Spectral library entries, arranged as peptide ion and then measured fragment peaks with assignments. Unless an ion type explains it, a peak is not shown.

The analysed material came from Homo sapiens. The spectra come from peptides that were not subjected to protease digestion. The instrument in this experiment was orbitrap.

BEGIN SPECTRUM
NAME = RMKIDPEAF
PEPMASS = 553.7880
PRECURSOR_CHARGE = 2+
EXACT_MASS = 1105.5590
84.044	0.164 immonium E-H2O
84.081	0.185 immonium K-NH3
86.097	0.896 immonium L/I
88.040	0.033 immonium D
102.055	0.081 immonium E
120.081	0.600 immonium F
166.086	0.528 y1
237.123	0.166 y2
298.140	0.187 internal PEA
342.131	0.035 internal DPE
426.723	0.041 b7-H2O++
462.242	0.056 b8-H2O++
463.220	0.090 y4
501.334	0.038 a4
529.327	0.058 b4
626.347	0.073 b5-H2O
627.326	0.070 b5-NH3
644.353	1.000 b5
741.407	0.082 b6
842.456	0.056 a7
870.445	0.527 b7
941.481	0.348 b8
END SPECTRUM
ID confidence: very high

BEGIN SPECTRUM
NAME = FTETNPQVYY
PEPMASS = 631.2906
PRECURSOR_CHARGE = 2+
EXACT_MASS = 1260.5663
101.071	0.031 immonium Q
102.055	0.011 immonium E
120.081	0.144 immonium F
136.076	1.000 immonium Y
182.081	0.224 y1
198.123	0.017 internal PQ-CO
221.128	0.045 a2
226.118	0.249 internal PQ
231.113	0.030 b2-H2O
235.145	0.058 internal VY-CO
249.122	0.042 b2
263.139	0.043 internal VY
325.186	0.177 internal PQV
340.162	0.033 internal NPQ
345.143	0.269 y2
360.156	0.035 b3-H2O
378.166	0.012 b3
461.201	0.011 b4-H2O
479.213	0.012 b4
488.248	0.020 internal PQVY
575.248	0.072 b5-H2O
576.233	0.042 b5-NH3
593.252	0.107 b5
669.321	0.033 y5
800.354	0.017 b7-H2O
801.347	0.019 b7-NH3
818.365	0.084 b7
899.427	0.022 b8-H2O
900.414	0.018 b8-NH3
917.438	0.052 b8
END SPECTRUM
ID confidence: very high